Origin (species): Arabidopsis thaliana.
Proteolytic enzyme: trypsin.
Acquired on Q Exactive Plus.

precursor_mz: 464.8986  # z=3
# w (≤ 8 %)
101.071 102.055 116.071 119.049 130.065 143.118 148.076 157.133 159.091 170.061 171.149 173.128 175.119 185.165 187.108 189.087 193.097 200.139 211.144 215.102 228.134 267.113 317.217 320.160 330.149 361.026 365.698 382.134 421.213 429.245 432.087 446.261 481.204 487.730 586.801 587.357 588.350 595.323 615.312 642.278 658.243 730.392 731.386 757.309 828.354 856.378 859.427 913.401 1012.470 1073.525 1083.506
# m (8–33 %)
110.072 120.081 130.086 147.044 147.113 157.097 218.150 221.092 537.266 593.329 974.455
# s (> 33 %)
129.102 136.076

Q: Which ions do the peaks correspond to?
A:
  147.113 y1
  218.150 y2
  317.217 y3
  446.261 y4
  593.329 y5
  730.392 y6
  365.698 y6++
  859.427 y7
  974.455 y8
  487.730 y8++
  1073.525 y9
  537.266 y9++
  586.801 y10++
  615.312 y11++
  221.092 b2
  320.160 b3
  129.102 y1-H2O
  130.086 y1-NH3
  200.139 y2-H2O
  421.213 y7-H2O++
  193.097 a2
  157.097 int(GV)
  187.108 int(VD-CO)
  215.102 int(VD)
  382.134 int(DEH)
  481.204 int(VDEH)
  102.055 Imm-E
  110.072 Imm-H
  120.081 Imm-F
  136.076 Imm-Y

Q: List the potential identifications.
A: YGVVDEHFEVAK
Estimated confidence: confident
Alternative assignments: none close

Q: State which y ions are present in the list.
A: y1, y2, y3, y4, y5, y6, y7, y8, y9, y10 and y11.

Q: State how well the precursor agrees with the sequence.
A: Compared with the calculated m/z (464.8980), the error amounts to +1.3 ppm.

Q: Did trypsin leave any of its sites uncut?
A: Count: 0.